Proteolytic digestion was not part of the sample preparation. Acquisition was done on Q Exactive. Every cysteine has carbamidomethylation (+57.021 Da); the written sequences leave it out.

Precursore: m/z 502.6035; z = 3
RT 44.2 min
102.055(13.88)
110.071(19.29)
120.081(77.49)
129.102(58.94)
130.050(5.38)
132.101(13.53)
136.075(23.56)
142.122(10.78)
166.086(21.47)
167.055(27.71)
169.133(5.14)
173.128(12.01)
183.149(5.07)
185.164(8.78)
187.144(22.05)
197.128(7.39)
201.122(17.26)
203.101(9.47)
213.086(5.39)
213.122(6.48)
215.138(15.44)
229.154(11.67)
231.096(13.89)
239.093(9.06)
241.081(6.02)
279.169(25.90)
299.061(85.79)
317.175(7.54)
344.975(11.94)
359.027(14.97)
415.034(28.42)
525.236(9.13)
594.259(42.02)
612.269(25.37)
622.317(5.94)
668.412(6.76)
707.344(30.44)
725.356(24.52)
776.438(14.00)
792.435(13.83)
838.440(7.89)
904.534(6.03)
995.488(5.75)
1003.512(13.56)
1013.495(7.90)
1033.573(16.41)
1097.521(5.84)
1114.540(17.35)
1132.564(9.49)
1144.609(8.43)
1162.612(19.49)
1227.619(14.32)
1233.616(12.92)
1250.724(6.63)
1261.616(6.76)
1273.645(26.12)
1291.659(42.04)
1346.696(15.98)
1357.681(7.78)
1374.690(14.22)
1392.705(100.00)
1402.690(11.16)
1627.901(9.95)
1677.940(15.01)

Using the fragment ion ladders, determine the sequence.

The precursor's neutral mass is 1504.789 Da, given m/z 502.6035 and charge 3+.

y ladder as read from the C-terminus, with water plus a proton (19.018) as the base:
y1 132.101: +113.083 = L/I
y2 279.169: +147.068 = F
y? 776.438: +497.269 = an unassigned stretch
y? 904.534: +128.096 = K
y? 1033.573: +129.039 = E
y? 1162.612: +129.039 = E
y? 1291.659: +129.047 = E
y? 1392.705: +101.046 = T
End of the y ladder to MH+: 113.09 = L/I

With a proton (1.007) as the starting point, the b ladder from the N-terminus reads:
b2 215.138: +214.131 = a gap, perhaps L/I + T
b? 1227.619: +1012.481 = an unassigned stretch
b? 1374.690: +147.071 = F
The gap from the last b ion to the whole peptide (MH+, less water) is 113.10, which corresponds to L/I

What the steps support is LTEEEK{497.269}FL; they leave the rest open. Leu and Ile weigh the same, so both are written L.

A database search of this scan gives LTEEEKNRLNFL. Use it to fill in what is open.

NRLN weighs 497.271, for the gap of 497.269.
The peptide's calculated mass is 1504.789 Da.

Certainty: 99%
Fragment annotation:
  102.055 E immonium
  120.081 F immonium
  132.101 y1
  187.144 a2
  197.128 b2-H2O
  215.138 b2
  279.169 y2
  776.438 y6
  904.534 y7
  1033.573 y8
  1144.609 y9-H2O
  1162.612 y9
  1227.619 b10
  1273.645 y10-H2O
  1291.659 y10
  1346.696 a11
  1357.681 b11-NH3
  1374.690 b11
  1392.705 y11